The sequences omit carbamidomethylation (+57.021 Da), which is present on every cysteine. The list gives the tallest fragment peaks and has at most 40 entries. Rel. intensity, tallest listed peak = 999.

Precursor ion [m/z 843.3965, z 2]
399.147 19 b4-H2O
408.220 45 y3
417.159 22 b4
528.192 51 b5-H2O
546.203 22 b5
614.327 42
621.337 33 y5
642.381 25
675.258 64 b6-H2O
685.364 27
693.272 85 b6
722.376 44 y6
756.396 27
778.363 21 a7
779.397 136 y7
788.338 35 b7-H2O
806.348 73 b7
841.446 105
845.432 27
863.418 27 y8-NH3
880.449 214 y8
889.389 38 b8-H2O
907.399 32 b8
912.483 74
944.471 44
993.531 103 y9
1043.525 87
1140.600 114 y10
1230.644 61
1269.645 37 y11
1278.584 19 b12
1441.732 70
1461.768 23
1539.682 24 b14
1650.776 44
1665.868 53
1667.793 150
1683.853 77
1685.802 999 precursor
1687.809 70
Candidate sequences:
#1 EGTEEFITGTNVFNK	0.99
Chemical formula: C74H112N18O27; Mass error: -9.5 ppm; Matched intensity: 69%; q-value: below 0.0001; Protein match: D-arabinono-1,4-lactone oxidase (PDIGIT_LOCUS9502, A0A9W4ULF4); Residues: 587-601; Observed mass: 1684.778 Da

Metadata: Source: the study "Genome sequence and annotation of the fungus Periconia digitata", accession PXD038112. The sample analysed here came from Periconia digitata. Sample conditions: strain: Y3 (CNCM I-4278); material: mycelium. The protein sample was treated with trypsin for digestion. Run on timsTOF Pro.